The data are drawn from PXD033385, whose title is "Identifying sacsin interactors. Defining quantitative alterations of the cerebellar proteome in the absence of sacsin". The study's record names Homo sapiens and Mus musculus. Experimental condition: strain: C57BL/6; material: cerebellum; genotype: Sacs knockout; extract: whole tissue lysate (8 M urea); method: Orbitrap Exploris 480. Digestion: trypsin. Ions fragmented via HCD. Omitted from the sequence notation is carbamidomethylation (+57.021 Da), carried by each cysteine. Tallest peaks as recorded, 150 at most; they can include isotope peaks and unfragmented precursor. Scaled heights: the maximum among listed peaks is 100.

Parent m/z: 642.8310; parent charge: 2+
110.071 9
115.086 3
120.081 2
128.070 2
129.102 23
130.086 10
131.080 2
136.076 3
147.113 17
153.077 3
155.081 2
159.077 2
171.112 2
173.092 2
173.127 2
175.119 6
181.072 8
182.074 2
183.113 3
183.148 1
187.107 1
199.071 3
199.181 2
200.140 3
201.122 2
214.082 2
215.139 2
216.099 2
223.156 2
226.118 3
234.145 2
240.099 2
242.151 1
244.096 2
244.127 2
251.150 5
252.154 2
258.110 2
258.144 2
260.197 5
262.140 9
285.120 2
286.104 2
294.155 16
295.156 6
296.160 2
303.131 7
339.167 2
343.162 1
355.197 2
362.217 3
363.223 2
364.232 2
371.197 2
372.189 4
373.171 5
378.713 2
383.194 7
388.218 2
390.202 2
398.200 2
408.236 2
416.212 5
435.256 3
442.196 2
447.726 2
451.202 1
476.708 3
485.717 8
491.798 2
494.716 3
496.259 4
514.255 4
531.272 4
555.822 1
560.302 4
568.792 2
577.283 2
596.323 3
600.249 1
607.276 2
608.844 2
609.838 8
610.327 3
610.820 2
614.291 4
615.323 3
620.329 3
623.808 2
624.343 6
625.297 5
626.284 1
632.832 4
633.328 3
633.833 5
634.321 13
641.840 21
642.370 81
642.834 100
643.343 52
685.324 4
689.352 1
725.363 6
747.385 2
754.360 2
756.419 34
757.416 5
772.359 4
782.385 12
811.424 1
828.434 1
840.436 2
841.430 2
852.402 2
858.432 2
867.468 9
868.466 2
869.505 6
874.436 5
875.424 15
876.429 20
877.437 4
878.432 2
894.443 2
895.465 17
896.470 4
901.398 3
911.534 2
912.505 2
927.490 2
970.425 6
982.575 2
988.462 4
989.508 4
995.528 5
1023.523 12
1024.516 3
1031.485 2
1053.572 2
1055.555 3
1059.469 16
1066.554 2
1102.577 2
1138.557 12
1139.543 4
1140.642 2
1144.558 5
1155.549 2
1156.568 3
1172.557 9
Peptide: RLYYEGLQDK
Probability: 99%
Modified residues: none; Calculated mass: 1283.6510 Da; Mass error: -2.8 ppm; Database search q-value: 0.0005; Precursor neutral mass: 1283.647 Da; Order not shown by the fragments: R1-Y3
What each peak is:
y1	147.113
y2	262.140
y3	390.202
y5	560.302
y6	689.352
y7	852.402
b4	596.323
b5	725.363
b6	782.385
b7	895.465
b8	1023.523
b9	1138.557
y1-H2O	129.102
y1-NH3	130.086
y2-H2O	244.127
y3-H2O	372.189
y3-NH3	373.171
a7	867.468
a8	995.528
precursor-H2O²⁺	633.833
precursor-NH3²⁺	634.321
precursor²⁺	642.834
Imm-Y	136.076
a7+i	868.466
b7+i	896.470